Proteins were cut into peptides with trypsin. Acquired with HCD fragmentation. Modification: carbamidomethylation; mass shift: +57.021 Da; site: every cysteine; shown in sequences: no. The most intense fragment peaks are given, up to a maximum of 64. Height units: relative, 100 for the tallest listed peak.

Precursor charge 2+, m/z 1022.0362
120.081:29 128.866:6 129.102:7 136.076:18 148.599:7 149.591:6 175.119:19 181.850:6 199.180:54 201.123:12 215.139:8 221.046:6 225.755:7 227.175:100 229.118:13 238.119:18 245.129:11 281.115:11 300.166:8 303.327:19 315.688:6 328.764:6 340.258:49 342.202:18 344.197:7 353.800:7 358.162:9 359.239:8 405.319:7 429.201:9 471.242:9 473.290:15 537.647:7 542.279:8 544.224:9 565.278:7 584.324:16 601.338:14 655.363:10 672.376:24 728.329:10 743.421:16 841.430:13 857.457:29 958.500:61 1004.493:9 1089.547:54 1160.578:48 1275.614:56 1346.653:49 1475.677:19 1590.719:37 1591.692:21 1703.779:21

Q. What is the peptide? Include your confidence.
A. {"LIILDEADAMTNAAQNALR": "confident"}

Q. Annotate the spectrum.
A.
mz,ion
175.119,y1
199.180,a2
201.123,internal LD-CO
227.175,b2
229.118,internal LD
340.258,b3
342.202,internal ILD
358.162,internal LDE
359.239,y3
429.201,internal LDEA
471.242,y9-NH3++
473.290,y4
584.324,y5-NH3
601.338,y5
655.363,y6-NH3
672.376,y6
743.421,y7
857.457,y8
958.500,y9
1089.547,y10
1160.578,y11
1275.614,y12
1346.653,y13
1475.677,y14
1590.719,y15
1703.779,y16

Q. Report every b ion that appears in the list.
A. b2 and b3.

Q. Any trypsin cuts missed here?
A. No.

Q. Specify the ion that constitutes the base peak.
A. The ion observed at m/z 227.175 is b2. It represents the first 2 residues (LI), charge 1+.

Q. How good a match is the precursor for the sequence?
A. The calculated value is m/z 1022.0306, and the resulting error is +5.5 ppm.